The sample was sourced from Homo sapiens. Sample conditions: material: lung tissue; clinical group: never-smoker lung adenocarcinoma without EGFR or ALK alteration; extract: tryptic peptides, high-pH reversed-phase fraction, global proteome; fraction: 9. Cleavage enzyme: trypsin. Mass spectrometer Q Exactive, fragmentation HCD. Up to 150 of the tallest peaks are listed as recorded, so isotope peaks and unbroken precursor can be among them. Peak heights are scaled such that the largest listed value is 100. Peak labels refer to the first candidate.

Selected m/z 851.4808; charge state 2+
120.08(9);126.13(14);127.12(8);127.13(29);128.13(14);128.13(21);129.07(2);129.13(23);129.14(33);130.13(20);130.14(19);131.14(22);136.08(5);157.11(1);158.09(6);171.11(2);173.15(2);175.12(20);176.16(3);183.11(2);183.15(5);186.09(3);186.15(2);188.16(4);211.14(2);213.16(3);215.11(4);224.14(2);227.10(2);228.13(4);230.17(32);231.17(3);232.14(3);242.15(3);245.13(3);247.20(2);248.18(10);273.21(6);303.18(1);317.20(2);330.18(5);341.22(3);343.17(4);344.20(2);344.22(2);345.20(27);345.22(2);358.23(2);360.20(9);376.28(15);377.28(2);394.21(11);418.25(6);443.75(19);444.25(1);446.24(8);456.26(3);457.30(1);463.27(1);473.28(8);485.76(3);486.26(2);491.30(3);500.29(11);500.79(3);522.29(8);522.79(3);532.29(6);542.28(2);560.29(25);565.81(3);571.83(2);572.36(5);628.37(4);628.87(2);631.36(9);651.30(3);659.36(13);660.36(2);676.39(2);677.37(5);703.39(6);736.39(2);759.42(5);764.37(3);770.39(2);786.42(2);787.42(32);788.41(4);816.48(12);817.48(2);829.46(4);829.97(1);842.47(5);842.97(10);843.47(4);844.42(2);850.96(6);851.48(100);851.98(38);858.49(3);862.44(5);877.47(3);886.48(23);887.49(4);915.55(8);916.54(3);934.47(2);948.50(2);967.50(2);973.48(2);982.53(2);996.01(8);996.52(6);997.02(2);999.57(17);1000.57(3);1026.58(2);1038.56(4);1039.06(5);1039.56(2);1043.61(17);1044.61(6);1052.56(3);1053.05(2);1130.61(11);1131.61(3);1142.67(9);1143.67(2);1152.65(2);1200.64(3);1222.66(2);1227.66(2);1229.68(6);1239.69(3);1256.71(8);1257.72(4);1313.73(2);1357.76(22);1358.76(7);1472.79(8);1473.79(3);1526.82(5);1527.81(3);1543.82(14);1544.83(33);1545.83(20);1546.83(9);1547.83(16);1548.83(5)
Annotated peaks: 175.12: y1+, 232.14: y2+, 303.18: y3+, 360.20: y4+, 473.28: y5+, 572.36: y6+, 703.39: y7+, 816.48: y8+, 915.55: y9+, 1043.61: y10+, 1142.67: y11+, 1256.71: y12+, 1357.76: y13+, 345.20: b1+, 446.24: b2+, 560.29: b3+, 659.36: b4+, 787.42: b5+, 886.48: b6+, 999.57: b7+, 1130.61: b8+, 1229.68: b9+, 157.11: y1-H2O+, 158.09: y1-NH3+, 215.11: y2-NH3+, 343.17: y4-NH3+, 456.26: y5-NH3+, 1026.58: y10-NH3+, 1239.69: y12-NH3+, 542.28: b3-H2O+, 770.39: b5-NH3+, 317.20: a1+, 418.25: a2+, 532.29: a3+, 631.36: a4+, 759.42: a5+, 858.49: a6+, 842.47: p-H2O++, 842.97: p-NH3++, 851.48: p++, 129.07: internal-GA, 171.11: internal-LG, 186.09: internal-GAG, 213.16: internal-VL, 228.13: internal-VQ, 242.15: internal-LGA, 245.13: internal-LM, 341.22: internal-QVL, 230.17: cleaved tag, 126.13: reporter ion, 127.12: reporter ion, 127.13: reporter ion, 128.13: reporter ion, 128.13: reporter ion, 129.13: reporter ion, 129.14: reporter ion, 130.13: reporter ion, 130.14: reporter ion, 131.14: reporter ion, 231.17: cleaved tag 13C, 660.36: b4+ 13C, 788.41: b5+ 13C, 817.48: y8+ 13C, 843.47: p-NH3++ 13C, 851.98: p++ 13C, 887.49: b6+ 13C, 916.54: y9+ 13C, 1000.57: b7+ 13C, 1044.61: y10+ 13C, 1131.61: b8+ 13C, 1143.67: y11+ 13C, 1257.72: y12+ 13C, 1358.76: y13+ 13C
Sequence: [TMT6plex]-DTNVQVLMVLGAGR
Reliability: confident, 99%
Runners-up: nothing close
PTMs: a TMT 6/10/11-plex tag on the N-terminus
Chemical formula: C70[13C]4H129N20[15N]O22S
Monoisotopic mass: 1700.9446 Da
Error: +1.4 ppm
Share of listed intensity explained: 68%
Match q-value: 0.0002